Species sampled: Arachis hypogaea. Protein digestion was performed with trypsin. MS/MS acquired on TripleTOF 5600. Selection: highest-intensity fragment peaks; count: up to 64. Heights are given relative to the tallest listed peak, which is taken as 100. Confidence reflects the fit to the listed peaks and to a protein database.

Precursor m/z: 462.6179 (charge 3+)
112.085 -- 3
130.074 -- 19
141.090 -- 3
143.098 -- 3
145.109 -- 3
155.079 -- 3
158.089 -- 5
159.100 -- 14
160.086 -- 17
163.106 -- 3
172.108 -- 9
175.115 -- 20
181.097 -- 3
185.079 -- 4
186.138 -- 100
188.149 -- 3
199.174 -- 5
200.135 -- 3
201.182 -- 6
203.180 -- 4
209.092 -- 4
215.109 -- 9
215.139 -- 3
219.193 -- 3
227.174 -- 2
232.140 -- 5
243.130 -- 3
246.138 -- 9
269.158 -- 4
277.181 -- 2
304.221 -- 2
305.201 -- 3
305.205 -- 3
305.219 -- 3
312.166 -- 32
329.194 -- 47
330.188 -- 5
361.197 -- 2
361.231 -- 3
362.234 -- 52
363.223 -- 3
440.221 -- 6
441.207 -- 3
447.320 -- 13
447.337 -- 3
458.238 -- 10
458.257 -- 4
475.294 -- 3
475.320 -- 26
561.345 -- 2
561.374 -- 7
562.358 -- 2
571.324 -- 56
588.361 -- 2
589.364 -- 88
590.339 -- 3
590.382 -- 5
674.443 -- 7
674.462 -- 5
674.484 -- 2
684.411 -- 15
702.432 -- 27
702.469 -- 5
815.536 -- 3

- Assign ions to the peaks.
  y2	232.14
y3	329.19
y4	458.24
y5	571.32
y6	684.41
b1	362.23
b2	475.32
b3	589.36
b5	815.54
y3-NH3	312.17
y4-H2O	440.22
y4-NH3	441.21
a2	447.32
a3	561.37

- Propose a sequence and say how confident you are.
  1) [+304.2054]-GLNLIIEPGR, confident